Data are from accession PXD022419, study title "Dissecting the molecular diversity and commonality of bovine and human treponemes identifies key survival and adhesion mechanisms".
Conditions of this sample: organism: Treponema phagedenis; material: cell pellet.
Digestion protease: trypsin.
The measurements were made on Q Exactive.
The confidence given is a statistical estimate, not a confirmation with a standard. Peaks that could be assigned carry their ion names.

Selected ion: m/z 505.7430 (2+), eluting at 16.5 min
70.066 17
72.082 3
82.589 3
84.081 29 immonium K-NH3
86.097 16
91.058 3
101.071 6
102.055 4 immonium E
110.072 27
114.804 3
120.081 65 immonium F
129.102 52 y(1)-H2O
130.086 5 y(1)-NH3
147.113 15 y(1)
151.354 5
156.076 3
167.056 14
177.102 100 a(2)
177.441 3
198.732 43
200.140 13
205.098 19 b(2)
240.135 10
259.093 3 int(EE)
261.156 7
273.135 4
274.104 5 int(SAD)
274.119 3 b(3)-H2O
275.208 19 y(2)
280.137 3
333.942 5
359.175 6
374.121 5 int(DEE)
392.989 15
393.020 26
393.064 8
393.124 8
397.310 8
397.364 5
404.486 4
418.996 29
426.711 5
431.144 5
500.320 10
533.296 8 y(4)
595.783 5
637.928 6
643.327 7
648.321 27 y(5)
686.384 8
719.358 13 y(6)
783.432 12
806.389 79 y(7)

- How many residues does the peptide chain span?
  9 residues long.

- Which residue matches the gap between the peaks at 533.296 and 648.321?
  With a residue mass of 115.027, aspartate (D) matches the gap of 115.025.

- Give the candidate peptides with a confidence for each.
  1. GFSADEEKK (99%)

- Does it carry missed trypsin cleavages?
  1; cleavage was missed after K8.

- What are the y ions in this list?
  y1, y2, y4, y5, y6 and y7.

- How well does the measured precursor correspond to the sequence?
  Calc. m/z 505.7431, error -0.2 ppm.